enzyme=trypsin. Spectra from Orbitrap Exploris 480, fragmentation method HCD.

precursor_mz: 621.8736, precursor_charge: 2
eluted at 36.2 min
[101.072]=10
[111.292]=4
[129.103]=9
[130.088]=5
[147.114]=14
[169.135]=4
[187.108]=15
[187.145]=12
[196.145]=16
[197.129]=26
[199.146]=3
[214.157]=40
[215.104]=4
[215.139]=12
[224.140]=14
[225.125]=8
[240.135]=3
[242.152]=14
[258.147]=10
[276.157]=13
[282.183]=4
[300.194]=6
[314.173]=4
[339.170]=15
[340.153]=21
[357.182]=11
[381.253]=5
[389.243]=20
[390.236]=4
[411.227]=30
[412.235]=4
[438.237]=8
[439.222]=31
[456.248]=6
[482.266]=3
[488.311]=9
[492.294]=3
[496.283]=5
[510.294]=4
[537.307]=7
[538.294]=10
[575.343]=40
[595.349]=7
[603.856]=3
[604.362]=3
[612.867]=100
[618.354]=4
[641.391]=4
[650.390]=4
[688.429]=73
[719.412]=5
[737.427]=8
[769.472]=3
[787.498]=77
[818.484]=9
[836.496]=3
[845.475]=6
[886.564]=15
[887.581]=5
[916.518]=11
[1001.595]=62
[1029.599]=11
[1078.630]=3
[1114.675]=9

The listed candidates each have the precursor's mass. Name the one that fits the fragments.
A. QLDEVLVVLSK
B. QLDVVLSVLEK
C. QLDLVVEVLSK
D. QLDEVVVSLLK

B fits best. Compare the matched b and y ions: 6 for A, 13 for B, 7 for C and 6 for D.

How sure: 0.99
Matched peaks:
101.072  a1
129.103  y1-H2O
130.088  y1-NH3
147.114  y1
187.108  internal SV
199.146  internal VV
214.157  a2
215.104  internal DV
224.140  b2-H2O
225.125  b2-NH3
242.152  b2
258.147  y2-H2O
276.157  y2
282.183  internal VLS-H2O
300.194  internal VLS
314.173  internal DVV
339.170  b3-H2O
340.153  b3-NH3
357.182  b3
389.243  y3
438.237  b4-H2O
439.222  b4-NH3
456.248  b4
488.311  y4
492.294  y9-H2O++
537.307  b5-H2O
538.294  b5-NH3
575.343  y5
612.867  parent-H2O++
650.390  b6-H2O
688.429  y6
737.427  b7-H2O
787.498  y7
836.496  b8-H2O
886.564  y8
1001.595  y9
1078.630  b10-H2O
1114.675  y10
Likely interfering peptide: TLLANLVEGVSK, 2+, precursor 622.37. Ions: b2 215.139, y4 390.236, y6 618.354, y8 845.475, y9 916.518, y10 1029.599